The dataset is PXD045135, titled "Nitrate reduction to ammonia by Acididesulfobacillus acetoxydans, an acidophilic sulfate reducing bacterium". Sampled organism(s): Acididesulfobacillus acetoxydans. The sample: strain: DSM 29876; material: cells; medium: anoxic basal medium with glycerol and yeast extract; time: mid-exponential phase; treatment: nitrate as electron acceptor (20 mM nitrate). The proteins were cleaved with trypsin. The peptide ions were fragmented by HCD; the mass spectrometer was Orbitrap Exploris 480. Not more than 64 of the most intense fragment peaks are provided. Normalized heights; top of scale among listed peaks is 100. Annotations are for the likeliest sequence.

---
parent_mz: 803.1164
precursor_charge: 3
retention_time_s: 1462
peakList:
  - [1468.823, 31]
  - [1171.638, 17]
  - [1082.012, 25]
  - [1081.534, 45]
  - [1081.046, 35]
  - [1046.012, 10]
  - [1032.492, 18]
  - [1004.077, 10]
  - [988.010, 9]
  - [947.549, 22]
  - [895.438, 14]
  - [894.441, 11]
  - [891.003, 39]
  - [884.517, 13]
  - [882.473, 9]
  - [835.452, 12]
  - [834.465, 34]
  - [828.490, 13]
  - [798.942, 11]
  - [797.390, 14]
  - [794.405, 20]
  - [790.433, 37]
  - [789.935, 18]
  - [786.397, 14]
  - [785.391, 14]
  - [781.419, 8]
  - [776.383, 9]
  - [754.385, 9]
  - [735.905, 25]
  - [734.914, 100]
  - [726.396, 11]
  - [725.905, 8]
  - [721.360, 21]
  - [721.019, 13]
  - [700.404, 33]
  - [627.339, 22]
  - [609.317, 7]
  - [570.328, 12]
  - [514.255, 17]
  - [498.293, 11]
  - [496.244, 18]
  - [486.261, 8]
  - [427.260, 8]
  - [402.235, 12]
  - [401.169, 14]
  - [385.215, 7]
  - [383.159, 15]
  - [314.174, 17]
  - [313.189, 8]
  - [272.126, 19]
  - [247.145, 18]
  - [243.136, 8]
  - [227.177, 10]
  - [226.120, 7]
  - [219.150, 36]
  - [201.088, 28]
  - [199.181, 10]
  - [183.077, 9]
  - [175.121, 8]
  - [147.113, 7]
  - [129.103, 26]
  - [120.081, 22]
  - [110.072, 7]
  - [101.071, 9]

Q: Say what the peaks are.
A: {"147.113": "y1", "700.404": "y8", "828.490": "y9", "1171.638": "y12", "1468.823": "y15", "734.914": "y15++", "798.942": "y16++", "834.465": "y17++", "891.003": "y18++", "947.549": "y19++", "201.088": "b2", "272.126": "b3", "401.169": "b4", "514.255": "b5", "627.339": "b6", "129.103": "y1-H2O", "725.905": "y15-H2O++", "726.396": "y15-NH3++", "789.935": "y16-H2O++", "790.433": "y16-NH3++", "183.077": "b2-H2O", "383.159": "b4-H2O", "496.244": "b5-H2O", "486.261": "a5", "199.181": "internal LL-CO", "226.120": "internal QP", "227.177": "internal LL", "243.136": "internal EL", "313.189": "internal LAQ", "314.174": "internal AEL", "427.260": "internal AELL", "101.071": "imm(Q)"}

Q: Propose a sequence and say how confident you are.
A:
1. EAAELLLAQPTVNTQKPALSGAGK: confident, 99%